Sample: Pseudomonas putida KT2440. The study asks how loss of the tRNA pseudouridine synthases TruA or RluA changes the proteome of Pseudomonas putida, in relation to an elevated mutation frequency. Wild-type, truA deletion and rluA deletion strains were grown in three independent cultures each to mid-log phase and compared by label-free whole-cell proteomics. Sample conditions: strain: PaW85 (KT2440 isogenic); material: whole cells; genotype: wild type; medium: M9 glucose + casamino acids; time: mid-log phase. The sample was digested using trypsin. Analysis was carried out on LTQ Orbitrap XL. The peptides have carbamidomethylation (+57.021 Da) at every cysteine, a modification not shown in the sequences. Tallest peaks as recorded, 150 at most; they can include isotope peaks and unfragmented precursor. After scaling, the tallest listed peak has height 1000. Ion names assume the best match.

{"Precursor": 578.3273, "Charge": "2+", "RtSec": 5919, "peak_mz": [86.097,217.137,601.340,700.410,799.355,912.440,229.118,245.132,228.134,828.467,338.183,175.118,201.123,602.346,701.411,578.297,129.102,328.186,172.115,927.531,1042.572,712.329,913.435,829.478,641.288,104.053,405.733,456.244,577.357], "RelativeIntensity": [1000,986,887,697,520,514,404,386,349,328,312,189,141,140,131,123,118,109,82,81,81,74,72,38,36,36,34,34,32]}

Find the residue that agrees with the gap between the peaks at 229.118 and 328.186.
Gap: 99.068 | Match: valine (V) | Residue mass: 99.068

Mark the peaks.
86.097  L/I immonium
601.340  y5
700.410  y6
229.118  b2
228.134  int(VQ)
828.467  y7
175.118  y1
201.123  a2
602.346  y5 isotope
701.411  y6 isotope
328.186  b3
927.531  y8
829.478  y7 isotope
456.244  b4

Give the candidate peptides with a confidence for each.
IDVQVGQQLR 99%
Probably mixed in: MIISASTDYR/2 at m/z 578.79, with b2 245.132, y2 338.183, y5 641.288, y6 712.329, y7 799.355, y8 912.440